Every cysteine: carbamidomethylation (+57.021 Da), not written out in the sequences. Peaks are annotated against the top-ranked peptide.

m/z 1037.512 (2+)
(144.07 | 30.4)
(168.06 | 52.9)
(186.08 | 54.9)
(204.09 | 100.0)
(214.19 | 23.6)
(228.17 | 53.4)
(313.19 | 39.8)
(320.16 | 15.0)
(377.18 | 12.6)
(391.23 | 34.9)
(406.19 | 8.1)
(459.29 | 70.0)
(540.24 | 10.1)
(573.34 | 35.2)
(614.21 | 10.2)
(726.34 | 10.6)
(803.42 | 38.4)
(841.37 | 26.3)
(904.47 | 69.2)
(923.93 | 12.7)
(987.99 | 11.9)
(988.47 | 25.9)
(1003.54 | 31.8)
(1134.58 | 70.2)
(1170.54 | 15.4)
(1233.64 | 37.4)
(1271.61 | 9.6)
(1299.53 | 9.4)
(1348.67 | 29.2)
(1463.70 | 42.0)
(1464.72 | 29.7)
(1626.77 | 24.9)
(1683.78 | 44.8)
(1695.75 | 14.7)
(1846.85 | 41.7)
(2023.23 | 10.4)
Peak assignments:
- y_10, 1134.58
- y_4, 459.29
- y_8, 904.47
- b_2, 228.17
- y_15, 1683.78
- y_13, 1463.70
- y_16, 1846.85
- int(PSK), 313.19
- y_7, 803.42
- y_11, 1233.64
- y_5, 573.34
- b_3, 391.23
- y_9, 1003.54
- y_12, 1348.67
- b_7, 841.37
- y_14, 1626.77
- b_10, 1170.54
- b_15-NH3, 1695.75
- y_16++, 923.93
- y_17++, 987.99
- b_6, 726.34
- b_11, 1271.61
Ranked matches:
  VKYGYDDVMVTTENPSKK - 99%
PTMs: none | Chemical formula: C91H144N22O31S | Monoisotopic mass: 2073.0089 Da | Matched intensity: 66% | Source protein: Vitellogenin domain-containing protein (DPMN_192633, A0A9D4BFA6) | Protein positions: 961-978 | Protein's organism: Dreissena polymorpha | Order not shown by the fragments: T12-E13, P15-K18

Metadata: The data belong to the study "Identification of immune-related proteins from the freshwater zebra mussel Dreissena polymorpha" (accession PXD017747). Organism: Dreissena polymorpha. Digestion enzyme: trypsin. Instrument: Q Exactive HF.